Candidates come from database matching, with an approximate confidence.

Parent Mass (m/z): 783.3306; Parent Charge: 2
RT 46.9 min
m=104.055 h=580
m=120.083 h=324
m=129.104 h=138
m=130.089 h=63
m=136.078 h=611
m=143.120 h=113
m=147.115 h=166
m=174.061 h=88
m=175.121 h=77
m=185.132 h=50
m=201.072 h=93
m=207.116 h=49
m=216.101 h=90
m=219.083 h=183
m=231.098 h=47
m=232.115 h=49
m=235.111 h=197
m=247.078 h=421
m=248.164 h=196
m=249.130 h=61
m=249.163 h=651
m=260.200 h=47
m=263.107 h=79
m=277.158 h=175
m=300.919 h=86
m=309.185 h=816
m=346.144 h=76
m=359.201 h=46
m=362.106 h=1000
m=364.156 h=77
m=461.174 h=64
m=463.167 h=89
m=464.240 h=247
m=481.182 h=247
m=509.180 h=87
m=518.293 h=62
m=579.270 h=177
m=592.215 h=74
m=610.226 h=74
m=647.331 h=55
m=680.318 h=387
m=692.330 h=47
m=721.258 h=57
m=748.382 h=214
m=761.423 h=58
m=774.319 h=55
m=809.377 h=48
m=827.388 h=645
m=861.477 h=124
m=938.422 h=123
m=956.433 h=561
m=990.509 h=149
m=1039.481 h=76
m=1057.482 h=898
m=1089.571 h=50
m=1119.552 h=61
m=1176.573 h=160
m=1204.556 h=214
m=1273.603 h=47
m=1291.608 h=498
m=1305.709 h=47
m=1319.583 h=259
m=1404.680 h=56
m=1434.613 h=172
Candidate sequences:
1. MDDFTEFTDSETK	99%
Mods: none | Formula: C66H96N14O28S | Explained intensity: 62% | Bond coverage: 11 of 12 | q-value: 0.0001 | Species: Carnobacterium maltaromaticum | Order not shown by the fragments: S10-E11
Explained peaks:
m=104.055 h=580 = imm. M
m=120.083 h=324 = imm. F
m=129.104 h=138 = y(1)-H2O
m=130.089 h=63 = y(1)-NH3
m=136.078 h=611 = unknown
m=143.120 h=113 = unknown
m=147.115 h=166 = y(1)
m=174.061 h=88 = unknown
m=175.121 h=77 = unknown
m=185.132 h=50 = unknown
m=201.072 h=93 = unknown
m=207.116 h=49 = unknown
m=216.101 h=90 = unknown
m=219.083 h=183 = a(2)
m=231.098 h=47 = unknown
m=232.115 h=49 = unknown
m=235.111 h=197 = internal-DF-CO
m=247.078 h=421 = b(2)
m=248.164 h=196 = y(2)
m=249.130 h=61 = unknown
m=249.163 h=651 = unknown
m=260.200 h=47 = unknown
m=263.107 h=79 = internal-DF
m=277.158 h=175 = unknown
m=300.919 h=86 = unknown
m=309.185 h=816 = unknown
m=346.144 h=76 = internal-DFT-H2O
m=359.201 h=46 = y(3)-H2O
m=362.106 h=1000 = b(3)
m=364.156 h=77 = internal-DFT
m=461.174 h=64 = unknown
m=463.167 h=89 = unknown
m=464.240 h=247 = y(4)
m=481.182 h=247 = a(4)
m=509.180 h=87 = b(4)
m=518.293 h=62 = unknown
m=579.270 h=177 = y(5)
m=592.215 h=74 = b(5)-H2O
m=610.226 h=74 = b(5)
m=647.331 h=55 = unknown
m=680.318 h=387 = y(6)
m=692.330 h=47 = unknown
m=721.258 h=57 = b(6)-H2O
m=748.382 h=214 = unknown
m=761.423 h=58 = unknown
m=774.319 h=55 = parent-H2O²⁺
m=809.377 h=48 = y(7)-H2O
m=827.388 h=645 = y(7)
m=861.477 h=124 = unknown
m=938.422 h=123 = y(8)-H2O
m=956.433 h=561 = y(8)
m=990.509 h=149 = unknown
m=1039.481 h=76 = y(9)-H2O
m=1057.482 h=898 = y(9)
m=1089.571 h=50 = unknown
m=1119.552 h=61 = unknown
m=1176.573 h=160 = unknown
m=1204.556 h=214 = y(10)
m=1273.603 h=47 = unknown
m=1291.608 h=498 = unknown
m=1305.709 h=47 = unknown
m=1319.583 h=259 = y(11)
m=1404.680 h=56 = unknown
m=1434.613 h=172 = y(12)

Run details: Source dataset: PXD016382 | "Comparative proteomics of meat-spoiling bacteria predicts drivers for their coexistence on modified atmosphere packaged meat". The sample: material: bacterial cells; medium: meat simulation medium; time: exponential growth phase. Cleavage enzyme: trypsin. Acquired on Q Exactive HF-X with HCD.